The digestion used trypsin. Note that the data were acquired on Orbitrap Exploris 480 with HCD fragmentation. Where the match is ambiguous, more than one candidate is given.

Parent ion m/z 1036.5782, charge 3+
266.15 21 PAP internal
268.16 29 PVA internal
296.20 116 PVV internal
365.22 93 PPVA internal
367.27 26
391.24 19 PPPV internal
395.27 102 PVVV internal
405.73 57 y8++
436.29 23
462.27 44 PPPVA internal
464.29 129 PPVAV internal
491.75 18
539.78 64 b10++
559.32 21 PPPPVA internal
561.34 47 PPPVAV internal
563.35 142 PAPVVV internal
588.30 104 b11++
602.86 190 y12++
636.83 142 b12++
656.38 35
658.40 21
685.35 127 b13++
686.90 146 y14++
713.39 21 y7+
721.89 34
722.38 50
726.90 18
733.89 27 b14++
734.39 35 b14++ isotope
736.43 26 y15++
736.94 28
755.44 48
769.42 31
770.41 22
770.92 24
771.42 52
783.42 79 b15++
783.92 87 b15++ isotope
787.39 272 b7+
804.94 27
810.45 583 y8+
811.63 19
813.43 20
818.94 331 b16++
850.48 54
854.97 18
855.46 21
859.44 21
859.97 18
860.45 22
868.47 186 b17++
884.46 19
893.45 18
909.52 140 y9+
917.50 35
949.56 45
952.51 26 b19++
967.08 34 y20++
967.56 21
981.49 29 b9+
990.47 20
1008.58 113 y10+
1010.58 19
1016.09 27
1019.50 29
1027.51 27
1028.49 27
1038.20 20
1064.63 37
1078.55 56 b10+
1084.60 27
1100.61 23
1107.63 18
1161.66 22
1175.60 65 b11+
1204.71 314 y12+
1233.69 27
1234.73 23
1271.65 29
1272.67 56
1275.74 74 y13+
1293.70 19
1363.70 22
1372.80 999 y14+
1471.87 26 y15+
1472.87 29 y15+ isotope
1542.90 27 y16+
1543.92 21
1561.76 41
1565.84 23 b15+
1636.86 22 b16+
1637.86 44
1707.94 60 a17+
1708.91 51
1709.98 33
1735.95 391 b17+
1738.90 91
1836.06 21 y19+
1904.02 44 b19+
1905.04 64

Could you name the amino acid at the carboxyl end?
Arginine, i.e. R.

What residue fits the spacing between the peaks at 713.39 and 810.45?
Spacing 97.06 -> proline (P), residue mass 97.05.

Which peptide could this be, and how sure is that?
#1 GQSMVQRPPPPPPPVAVPAPVVVPPEVAAAR (0.99)